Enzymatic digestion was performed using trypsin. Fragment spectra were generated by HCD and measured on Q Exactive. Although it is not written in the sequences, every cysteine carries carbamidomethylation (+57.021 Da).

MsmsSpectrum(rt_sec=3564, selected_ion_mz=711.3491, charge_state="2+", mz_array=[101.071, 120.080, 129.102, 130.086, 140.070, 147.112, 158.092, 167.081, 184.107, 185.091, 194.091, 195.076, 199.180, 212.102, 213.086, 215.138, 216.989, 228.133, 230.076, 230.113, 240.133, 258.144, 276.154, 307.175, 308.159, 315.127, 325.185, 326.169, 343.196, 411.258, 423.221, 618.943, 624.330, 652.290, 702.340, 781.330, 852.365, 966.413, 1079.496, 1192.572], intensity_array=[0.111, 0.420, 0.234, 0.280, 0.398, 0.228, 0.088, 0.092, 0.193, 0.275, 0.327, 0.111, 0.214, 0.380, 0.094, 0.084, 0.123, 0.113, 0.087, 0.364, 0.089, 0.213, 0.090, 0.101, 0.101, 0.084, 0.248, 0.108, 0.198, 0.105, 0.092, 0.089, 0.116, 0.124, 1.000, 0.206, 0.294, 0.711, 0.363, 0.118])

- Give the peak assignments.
  y(1) +K (147.112), y(2) +E (276.154), y(3) +F (423.221), y(5) +ND (652.290), y(6) +E (781.330), y(7) +A (852.365), y(8) +N (966.413), y(9) +I (1079.496), y(10) +L (1192.572), b(2) +QT (230.113), b(3) +L (343.196), y(1)-H2O (129.102), y(1)-NH3 (130.086), y(2)-H2O (258.144), b(2)-H2O (212.102), b(2)-NH3 (213.086), b(3)-H2O (325.185), b(3)-NH3 (326.169), b(6)-NH3 (624.330), a(1) (101.071), p-H2O^2+ (702.340), internal TL (215.138), internal IN (228.133), internal ND (230.076), internal NAE (315.127), Imm-F (120.080)

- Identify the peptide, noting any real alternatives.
  * QTLINAENDFEK - confident, 99%

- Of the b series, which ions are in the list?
  b2 and b3.

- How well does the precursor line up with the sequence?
  The m/z calculates to 711.3490, so the error is +0.2 ppm.

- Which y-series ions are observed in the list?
  y1, y2, y3, y5, y6, y7, y8, y9 and y10.